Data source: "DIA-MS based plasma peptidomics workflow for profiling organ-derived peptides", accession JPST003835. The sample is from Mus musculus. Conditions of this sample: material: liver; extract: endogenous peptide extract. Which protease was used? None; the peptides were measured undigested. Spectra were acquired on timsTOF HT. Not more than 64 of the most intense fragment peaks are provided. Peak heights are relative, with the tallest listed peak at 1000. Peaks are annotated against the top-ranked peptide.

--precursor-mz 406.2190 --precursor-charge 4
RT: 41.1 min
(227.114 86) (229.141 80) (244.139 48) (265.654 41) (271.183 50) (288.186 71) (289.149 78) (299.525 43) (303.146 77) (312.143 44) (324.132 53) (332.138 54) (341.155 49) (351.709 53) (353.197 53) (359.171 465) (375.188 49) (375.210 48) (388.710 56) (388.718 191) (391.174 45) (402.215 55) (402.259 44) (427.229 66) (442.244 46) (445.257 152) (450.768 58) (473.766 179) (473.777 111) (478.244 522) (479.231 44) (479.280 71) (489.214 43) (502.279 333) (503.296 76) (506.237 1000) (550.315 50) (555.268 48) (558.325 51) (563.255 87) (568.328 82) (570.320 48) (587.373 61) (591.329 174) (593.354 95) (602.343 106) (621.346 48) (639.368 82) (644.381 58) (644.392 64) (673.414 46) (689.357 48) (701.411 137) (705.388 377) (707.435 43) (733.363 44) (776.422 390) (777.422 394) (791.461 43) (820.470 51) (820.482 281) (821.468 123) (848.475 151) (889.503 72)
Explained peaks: b_2-NH3 at 227.114; b_2 at 244.139; y_2 at 303.146; b_3-H2O at 341.155; y_5^2+ at 353.197; b_3 at 359.171; y_6^2+ at 388.710; y_3 at 402.215; y_7^2+ at 445.257; y_8^2+ at 473.766; a_4 at 478.244; b_4-NH3 at 489.214; y_9^2+ at 502.279; b_4 at 506.237; y_10-NH3^2+ at 550.315; y_4 at 558.325; y_5 at 705.388; b_7 at 733.363; y_6 at 776.422; y_6 M+1 at 777.422; y_7 at 889.503
Peptide: SRDFLGGLAFRVFH
Estimated confidence: almost certain
Elemental formula: C76H112N22O18
Precursor mass error: -3.4 ppm
Share of listed intensity explained: 58%
Backbone bonds with an ion: 11 of 13
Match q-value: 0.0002
Organism: Mus musculus
Measured neutral mass: 1620.847 Da